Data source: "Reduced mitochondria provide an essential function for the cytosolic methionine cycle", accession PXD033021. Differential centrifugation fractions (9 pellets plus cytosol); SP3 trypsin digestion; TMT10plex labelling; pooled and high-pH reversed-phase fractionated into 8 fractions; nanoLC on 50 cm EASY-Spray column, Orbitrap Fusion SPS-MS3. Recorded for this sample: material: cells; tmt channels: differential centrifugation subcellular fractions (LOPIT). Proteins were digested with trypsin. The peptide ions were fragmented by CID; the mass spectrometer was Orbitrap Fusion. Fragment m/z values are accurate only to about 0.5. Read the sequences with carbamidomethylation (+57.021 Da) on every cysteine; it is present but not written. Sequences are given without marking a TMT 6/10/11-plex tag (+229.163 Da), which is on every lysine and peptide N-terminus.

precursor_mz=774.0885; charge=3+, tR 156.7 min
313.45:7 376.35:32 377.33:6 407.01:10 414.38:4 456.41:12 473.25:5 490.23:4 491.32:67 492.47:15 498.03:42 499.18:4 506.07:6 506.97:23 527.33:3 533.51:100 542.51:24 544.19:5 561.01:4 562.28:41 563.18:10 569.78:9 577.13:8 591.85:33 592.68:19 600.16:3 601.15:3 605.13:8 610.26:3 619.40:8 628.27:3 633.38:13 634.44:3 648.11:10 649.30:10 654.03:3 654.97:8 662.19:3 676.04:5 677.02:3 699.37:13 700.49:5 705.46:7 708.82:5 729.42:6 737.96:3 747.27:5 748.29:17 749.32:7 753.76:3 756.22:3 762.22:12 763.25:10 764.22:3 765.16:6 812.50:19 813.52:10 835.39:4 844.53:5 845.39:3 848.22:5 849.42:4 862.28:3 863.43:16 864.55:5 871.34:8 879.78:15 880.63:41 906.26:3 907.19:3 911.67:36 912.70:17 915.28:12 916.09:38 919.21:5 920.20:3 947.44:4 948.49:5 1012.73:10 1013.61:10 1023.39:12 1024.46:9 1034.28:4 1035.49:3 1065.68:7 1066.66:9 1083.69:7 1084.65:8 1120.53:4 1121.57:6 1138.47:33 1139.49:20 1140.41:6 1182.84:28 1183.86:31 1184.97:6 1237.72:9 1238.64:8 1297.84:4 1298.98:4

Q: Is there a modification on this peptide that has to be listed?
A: No modifications to list.

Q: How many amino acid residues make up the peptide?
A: The peptide has 18 residues.

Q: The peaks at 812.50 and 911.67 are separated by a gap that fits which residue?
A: With a residue mass of 99.07, valine (V) matches the gap of 99.17.

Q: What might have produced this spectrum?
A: AILTALVTAVDCDDAADK
Posterior probability: 0.99
Runners-up: none

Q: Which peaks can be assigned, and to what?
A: y1+ 376.35, y2+ 491.32, y3+ 562.28, y4+ 633.38, y5+ 748.29, y6+ 863.43, y7+ 1023.39, y8+ 1138.47, y8++ 569.78, y9+ 1237.72, y9++ 619.40, y10++ 654.97, y11++ 705.46, b2+ 414.38, b3+ 527.33, b5+ 699.37, b6+ 812.50, b6++ 407.01, b7+ 911.67, b8+ 1012.73, b8++ 506.97, b9+ 1083.69, b9++ 542.51, b10+ 1182.84, b10++ 591.85, b11+ 1297.84, b15++ 879.78, y2-H2O+ 473.25, y8-H2O+ 1120.53, b9-H2O++ 533.51, y1+ isotope 377.33, y2+ isotope 492.47, y3+ isotope 563.18, y4+ isotope 634.44, b5+ isotope 700.49, y5+ isotope 749.32, b6+ isotope 813.52, y6+ isotope 864.55, b7+ isotope 912.70, y7+ isotope 1024.46, y8+ isotope 1139.49, y9+ isotope 1238.64